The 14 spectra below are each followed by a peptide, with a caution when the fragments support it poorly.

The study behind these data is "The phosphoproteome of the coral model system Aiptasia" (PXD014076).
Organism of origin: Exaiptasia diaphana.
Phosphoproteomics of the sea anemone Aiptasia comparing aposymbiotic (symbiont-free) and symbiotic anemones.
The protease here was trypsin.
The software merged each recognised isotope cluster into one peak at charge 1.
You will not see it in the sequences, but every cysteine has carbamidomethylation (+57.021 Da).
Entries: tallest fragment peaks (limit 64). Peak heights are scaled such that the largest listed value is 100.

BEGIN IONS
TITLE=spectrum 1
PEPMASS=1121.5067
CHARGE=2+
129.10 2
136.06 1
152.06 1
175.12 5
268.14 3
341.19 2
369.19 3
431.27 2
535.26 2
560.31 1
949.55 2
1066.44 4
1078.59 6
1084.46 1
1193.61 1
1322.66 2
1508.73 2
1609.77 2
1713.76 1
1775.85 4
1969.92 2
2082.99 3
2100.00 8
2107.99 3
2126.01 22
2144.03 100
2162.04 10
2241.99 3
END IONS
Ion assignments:
ion	m/z
y1	175.12
b2	268.14
a3	341.19
b3	369.19
y3	431.27
b5-H3PO4	535.26
y4	560.31
y7	949.55
b10-H3PO4	1066.44
y8	1078.59
y9	1193.61
y10	1322.66
y12	1508.73
y13	1609.77
b15-H3PO4	1713.76
y15-H3PO4	1775.85
b17-H3PO4	1969.92
prec	2241.99
Ranked matches:
1. (pyro)-QRTPS(ph)TGEEDEYLIEQKR: 95%

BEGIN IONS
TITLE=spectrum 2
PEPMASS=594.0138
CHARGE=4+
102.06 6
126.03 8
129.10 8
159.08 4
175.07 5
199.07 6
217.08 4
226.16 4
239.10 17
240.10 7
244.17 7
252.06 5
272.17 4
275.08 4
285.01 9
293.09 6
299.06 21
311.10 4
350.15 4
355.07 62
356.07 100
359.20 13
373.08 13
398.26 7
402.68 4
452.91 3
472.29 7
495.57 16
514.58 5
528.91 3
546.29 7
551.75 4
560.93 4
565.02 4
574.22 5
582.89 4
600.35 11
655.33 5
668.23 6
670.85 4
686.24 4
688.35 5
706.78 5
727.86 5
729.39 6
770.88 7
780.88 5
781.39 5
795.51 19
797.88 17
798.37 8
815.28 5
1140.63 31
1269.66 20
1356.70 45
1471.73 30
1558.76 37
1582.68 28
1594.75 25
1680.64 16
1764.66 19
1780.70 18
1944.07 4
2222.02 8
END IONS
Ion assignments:
ion	m/z
immonium E	102.06
y1-H2O	129.10
y2-H2O	226.16
y2	244.17
y7++	398.26
b8-H3PO4++	402.68
y12+++	452.91
b6-H2O	668.23
b6	686.24
y14-H2O++	770.88
y7	795.51
b7	815.28
y10	1140.63
y11	1269.66
y12	1356.70
y13	1471.73
y14	1558.76
Ranked matches:
1. KESS(ph)SSESDSEDETPPKTKPK: 35%
2. KES(ph)SSSESDSEDETPPKTKPK: 25%
3. KESSS(ph)SESDSEDETPPKTKPK: 15%
4. KESSSS(ph)ESDSEDETPPKTKPK: 10%

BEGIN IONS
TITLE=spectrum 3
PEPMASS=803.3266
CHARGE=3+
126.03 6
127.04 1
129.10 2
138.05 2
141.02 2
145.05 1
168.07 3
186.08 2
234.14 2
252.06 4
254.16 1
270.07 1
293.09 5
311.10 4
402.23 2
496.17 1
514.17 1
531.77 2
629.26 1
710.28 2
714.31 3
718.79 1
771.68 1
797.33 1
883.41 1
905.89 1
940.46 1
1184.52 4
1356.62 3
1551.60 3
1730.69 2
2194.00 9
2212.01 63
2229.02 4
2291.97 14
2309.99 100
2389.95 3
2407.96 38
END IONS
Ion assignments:
ion	m/z
y1-H2O	129.10
y2	234.14
b2	254.16
y4-H3PO4	402.23
b12++	714.31
b16-H3PO4++	905.89
b10	1184.52
prec	2407.96
Ranked matches:
1. RPGEQEKDEDQDGS(ph)EKS(ph)VSK: 80%
2. RPGEQEKDEDQDGS(ph)EKSVS(ph)K: 5%

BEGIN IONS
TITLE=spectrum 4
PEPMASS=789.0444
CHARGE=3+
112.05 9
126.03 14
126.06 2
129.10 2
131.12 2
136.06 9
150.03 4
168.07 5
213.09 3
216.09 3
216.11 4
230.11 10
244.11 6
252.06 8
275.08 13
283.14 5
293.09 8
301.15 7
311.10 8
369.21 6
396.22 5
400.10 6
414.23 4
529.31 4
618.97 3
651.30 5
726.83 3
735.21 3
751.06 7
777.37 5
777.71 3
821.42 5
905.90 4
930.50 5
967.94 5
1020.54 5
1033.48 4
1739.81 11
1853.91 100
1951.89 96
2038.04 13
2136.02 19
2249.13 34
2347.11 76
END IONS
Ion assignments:
ion	m/z
y1-H2O	129.10
b2-NH3	213.09
b2	230.11
b3-H2O	283.14
b3	301.15
b4-H2O	396.22
b4	414.23
y4	529.31
y11++	726.83
y14-H3PO4++	821.42
y16-NH3++	967.94
y14	1739.81
y16-H3PO4	1853.91
y16	1951.89
y18-H3PO4	2038.04
y18	2136.02
Ranked matches:
1. QTALPDSSLPTSRS(ph)WEPERK: 40%
2. QTALPDSSLPTS(ph)RSWEPERK: 35%
3. QTALPDSSLPT(ph)SRSWEPERK: 15%

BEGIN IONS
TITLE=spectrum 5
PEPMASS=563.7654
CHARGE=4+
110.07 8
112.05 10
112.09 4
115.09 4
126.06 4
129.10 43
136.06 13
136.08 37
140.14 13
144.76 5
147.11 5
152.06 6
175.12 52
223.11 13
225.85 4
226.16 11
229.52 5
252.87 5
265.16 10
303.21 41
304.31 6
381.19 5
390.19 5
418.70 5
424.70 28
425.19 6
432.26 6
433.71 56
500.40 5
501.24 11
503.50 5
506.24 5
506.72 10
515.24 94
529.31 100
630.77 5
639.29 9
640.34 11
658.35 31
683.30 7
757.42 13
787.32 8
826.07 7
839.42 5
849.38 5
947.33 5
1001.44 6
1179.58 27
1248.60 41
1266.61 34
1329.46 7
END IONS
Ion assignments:
ion	m/z
immonium R-NH3	112.09
immonium Y	136.08
y3+++	144.76
y1	175.12
b2	226.16
y4++	265.16
y2	303.21
y3	432.26
y4	529.31
b10-NH3++	630.77
b10++	639.29
y5-H2O	640.34
y5	658.35
y6	757.42
b10-H3PO4	1179.58
b11-H3PO4	1266.61
Ranked matches:
1. KPSRYVS(ph)YTDSMVEPEKR: 45%
2. KPS(ph)RYVSYTDSMVEPEKR: 35%
3. KPSRYVSYT(ph)DSMVEPEKR: 15%

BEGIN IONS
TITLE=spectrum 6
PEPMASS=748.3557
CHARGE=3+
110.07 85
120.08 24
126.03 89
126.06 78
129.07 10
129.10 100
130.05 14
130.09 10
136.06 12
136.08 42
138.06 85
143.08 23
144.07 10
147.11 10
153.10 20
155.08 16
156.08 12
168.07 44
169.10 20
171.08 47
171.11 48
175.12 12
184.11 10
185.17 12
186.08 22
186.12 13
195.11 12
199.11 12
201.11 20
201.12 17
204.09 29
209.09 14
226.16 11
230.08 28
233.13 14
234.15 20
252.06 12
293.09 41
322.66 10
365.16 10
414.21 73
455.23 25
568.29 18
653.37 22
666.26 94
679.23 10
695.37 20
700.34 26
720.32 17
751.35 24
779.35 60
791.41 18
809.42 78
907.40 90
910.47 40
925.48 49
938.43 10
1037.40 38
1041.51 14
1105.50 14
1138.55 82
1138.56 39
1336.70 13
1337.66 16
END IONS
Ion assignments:
ion	m/z
y1-H2O	129.10
y1-NH3	130.09
immonium Y	136.08
y1	147.11
y3++	199.11
y2	234.15
b4-H3PO4	414.21
b6-H3PO4	568.29
b6	666.26
y6	695.37
a7	751.35
b7	779.35
y7-H2O	791.41
y7	809.42
b8	907.40
y8	910.47
y9	1041.51
b10	1105.50
y10	1138.55
Ranked matches:
1. RSST(ph)PGIQPTPMTNANLYSK: 60%
2. RSS(ph)TPGIQPTPMTNANLYSK: 25%
3. RS(ph)STPGIQPTPMTNANLYSK: 15%

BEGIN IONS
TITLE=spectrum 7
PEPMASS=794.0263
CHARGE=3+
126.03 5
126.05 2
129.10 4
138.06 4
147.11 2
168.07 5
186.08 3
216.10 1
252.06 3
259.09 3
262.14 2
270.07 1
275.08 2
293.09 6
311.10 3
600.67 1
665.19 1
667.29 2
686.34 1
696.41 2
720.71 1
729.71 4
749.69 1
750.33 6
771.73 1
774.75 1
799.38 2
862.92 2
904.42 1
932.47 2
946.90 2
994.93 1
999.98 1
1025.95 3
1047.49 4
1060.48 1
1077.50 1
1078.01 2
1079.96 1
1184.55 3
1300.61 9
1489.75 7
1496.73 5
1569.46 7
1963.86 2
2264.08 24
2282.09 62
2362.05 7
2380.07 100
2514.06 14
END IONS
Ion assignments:
ion	m/z
y1-H2O	129.10
y1	147.11
y2	262.14
b12++	667.29
y16++	862.92
y9	932.47
y10	1047.49
y21-H3PO4++	1077.50
y21-H3PO4++ iso1	1078.01
y11	1184.55
prec	2380.07
Ranked matches:
1. KS(ph)STGDKPESVHDGNADSLLDK: 45%
2. KSS(ph)TGDKPESVHDGNADSLLDK: 30%
3. KSST(ph)GDKPESVHDGNADSLLDK: 15%

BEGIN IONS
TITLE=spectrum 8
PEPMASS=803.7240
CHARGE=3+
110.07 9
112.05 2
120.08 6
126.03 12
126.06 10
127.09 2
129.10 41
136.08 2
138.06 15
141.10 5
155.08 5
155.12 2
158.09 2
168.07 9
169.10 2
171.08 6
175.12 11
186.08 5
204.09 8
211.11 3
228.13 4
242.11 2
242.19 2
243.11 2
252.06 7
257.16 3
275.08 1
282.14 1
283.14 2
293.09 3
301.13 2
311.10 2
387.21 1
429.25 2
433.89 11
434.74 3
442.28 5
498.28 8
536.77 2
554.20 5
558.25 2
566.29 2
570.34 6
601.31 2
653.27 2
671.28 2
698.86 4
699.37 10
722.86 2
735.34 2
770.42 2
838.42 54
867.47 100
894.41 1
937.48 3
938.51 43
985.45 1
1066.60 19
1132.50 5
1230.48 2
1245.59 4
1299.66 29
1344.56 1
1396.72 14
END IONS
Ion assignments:
ion	m/z
immonium F	120.08
internal AP-CO	141.10
y1-NH3	158.09
internal AP	169.10
y1	175.12
internal IK	242.19
internal NQ	243.11
b2	257.16
y4	442.28
y5	570.34
b13-H3PO4++	722.86
y7	770.42
y8	867.47
y9	938.51
y10	1066.60
b10-H3PO4	1132.50
b10	1230.48
b11-H3PO4	1245.59
Ranked matches:
1. KQSNNQFS(ph)SEIKAPAEQPAVR: 35%
2. KQS(ph)NNQFSSEIKAPAEQPAVR: 35%
3. KQSNNQFSS(ph)EIKAPAEQPAVR: 25%

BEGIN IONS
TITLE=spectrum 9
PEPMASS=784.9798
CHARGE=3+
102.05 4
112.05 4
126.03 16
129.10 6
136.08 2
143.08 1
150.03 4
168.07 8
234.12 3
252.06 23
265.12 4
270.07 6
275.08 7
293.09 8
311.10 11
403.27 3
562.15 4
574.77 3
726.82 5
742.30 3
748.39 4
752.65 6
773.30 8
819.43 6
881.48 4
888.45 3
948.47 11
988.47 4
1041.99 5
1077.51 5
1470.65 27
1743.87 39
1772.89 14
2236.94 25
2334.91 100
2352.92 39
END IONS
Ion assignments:
ion	m/z
a1	102.05
y1-H2O	129.10
immonium Y	136.08
a2	265.12
y3	403.27
y10++	574.77
y6	748.39
y7	819.43
y8	948.47
y9	1077.51
prec	2352.92
Ranked matches:
1. EYKDS(ph)EDEEAEEASEEKQK: 45%
2. EY(ph)KDSEDEEAEEASEEKQK: 45%

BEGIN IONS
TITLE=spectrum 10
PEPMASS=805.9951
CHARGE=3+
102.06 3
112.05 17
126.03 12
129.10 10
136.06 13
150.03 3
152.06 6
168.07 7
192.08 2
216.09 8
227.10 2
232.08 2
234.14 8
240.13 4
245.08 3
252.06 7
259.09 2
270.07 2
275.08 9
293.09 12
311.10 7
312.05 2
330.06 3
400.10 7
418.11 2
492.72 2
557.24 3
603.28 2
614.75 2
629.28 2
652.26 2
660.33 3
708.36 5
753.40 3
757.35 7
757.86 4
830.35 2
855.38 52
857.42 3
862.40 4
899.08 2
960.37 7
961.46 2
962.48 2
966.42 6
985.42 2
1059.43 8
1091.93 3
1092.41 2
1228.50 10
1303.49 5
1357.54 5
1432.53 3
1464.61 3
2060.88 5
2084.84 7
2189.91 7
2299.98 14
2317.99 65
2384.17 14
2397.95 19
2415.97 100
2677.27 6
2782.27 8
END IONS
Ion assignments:
ion	m/z
immonium E	102.06
y1-H2O	129.10
y2	234.14
b2-H2O	240.13
y8++	492.72
y9++	557.24
b11-H3PO4++	603.28
y10++	614.75
y5	629.28
b11++	652.26
b6-H3PO4	660.33
y7	855.38
b8-H3PO4	862.40
b8	960.37
b9-H3PO4	961.46
y8-H2O	966.42
b9	1059.43
b18++	1091.93
y10	1228.50
b11	1303.49
y11	1357.54
b12	1432.53
y18-H3PO4	2060.88
b18-H3PO4	2084.84
y19-H3PO4	2189.91
prec	2415.97
Ranked matches:
1. KESFS(ph)VSDVEDEEPEHEESK: 40%
2. KES(ph)FSVSDVEDEEPEHEESK: 35%
3. KESFSVS(ph)DVEDEEPEHEESK: 20%

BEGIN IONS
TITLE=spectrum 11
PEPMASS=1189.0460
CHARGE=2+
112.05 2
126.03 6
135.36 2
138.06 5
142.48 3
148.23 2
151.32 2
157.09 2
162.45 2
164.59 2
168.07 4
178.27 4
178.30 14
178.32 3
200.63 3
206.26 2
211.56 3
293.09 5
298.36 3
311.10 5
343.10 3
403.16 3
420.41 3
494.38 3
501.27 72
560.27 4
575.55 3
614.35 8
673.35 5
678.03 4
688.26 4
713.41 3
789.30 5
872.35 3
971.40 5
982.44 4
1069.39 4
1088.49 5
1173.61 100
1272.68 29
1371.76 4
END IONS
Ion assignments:
ion	m/z
y5	501.27
internal PFTDV	560.27
y6	614.35
internal PFTDVI	673.35
y7	713.41
y11	1173.61
y12	1272.68
y13	1371.76
Ranked matches:
1. S(ph)SSFGEETTVVPFTDVIPGAEK: 40%
2. SSS(ph)FGEETTVVPFTDVIPGAEK: 15%
3. SS(ph)SFGEETTVVPFTDVIPGAEK: 10%
4. SSSFGEET(ph)TVVPFTDVIPGAEK: 10%

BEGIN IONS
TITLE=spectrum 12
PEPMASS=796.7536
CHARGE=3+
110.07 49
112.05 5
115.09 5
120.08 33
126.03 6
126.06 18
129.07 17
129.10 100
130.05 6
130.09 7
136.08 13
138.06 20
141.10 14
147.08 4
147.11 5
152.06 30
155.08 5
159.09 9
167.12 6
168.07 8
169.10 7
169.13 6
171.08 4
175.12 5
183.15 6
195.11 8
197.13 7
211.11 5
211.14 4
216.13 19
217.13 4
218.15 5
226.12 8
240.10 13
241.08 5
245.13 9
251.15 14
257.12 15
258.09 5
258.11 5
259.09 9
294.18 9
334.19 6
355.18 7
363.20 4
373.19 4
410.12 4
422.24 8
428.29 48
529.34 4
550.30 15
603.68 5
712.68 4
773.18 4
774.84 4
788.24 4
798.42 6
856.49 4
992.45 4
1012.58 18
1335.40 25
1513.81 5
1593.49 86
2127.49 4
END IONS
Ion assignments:
ion	m/z
immonium F	120.08
y1-H2O	129.10
y1-NH3	130.09
y1	147.11
immonium W	159.09
y2	218.15
y4	428.29
y5	529.34
b6-H3PO4	550.30
y8	856.49
y10	1012.58
y14	1513.81
Ranked matches:
1. ASKPS(ph)PVKPAWFGVNNVTPIAK: 75%
2. AS(ph)KPSPVKPAWFGVNNVTPIAK: 10%

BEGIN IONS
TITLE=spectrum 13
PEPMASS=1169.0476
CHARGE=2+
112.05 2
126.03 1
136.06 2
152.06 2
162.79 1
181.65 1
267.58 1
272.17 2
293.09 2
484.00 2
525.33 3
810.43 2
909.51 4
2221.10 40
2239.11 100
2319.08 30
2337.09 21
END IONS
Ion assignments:
ion	m/z
y2	272.17
y4	525.33
y7	810.43
y8	909.51
prec	2337.09
Ranked matches:
1. EISGPLSEFSVS(ph)DVGNNPRPR: 15%
2. EISGPLSEFS(ph)VSDVGNNPRPR: 15%
3. EIS(ph)GPLSEFSVSDVGNNPRPR: 15%
4. EISGPLS(ph)EFSVSDVGNNPRPR: 15%

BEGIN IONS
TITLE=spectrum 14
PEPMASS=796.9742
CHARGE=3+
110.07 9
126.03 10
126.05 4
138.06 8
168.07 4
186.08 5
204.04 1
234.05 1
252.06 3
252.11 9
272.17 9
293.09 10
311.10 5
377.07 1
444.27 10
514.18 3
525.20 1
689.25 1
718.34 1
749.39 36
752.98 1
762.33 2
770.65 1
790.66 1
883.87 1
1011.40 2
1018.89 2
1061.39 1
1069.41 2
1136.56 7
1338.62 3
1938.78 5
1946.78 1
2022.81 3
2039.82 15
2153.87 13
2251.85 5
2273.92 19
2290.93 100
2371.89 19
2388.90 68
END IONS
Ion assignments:
ion	m/z
immonium H	110.07
b2	252.11
y2	272.17
b5	525.20
y15-H3PO4++	883.87
y17++	1018.89
y18++	1069.41
y9	1136.56
y11	1338.62
y17-H3PO4	1938.78
y18-H3PO4	2039.82
y19-H3PO4	2153.87
y19	2251.85
prec	2388.90
Ranked matches:
1. HNTGDEDS(ph)DSDAEQNRHEPR: 85%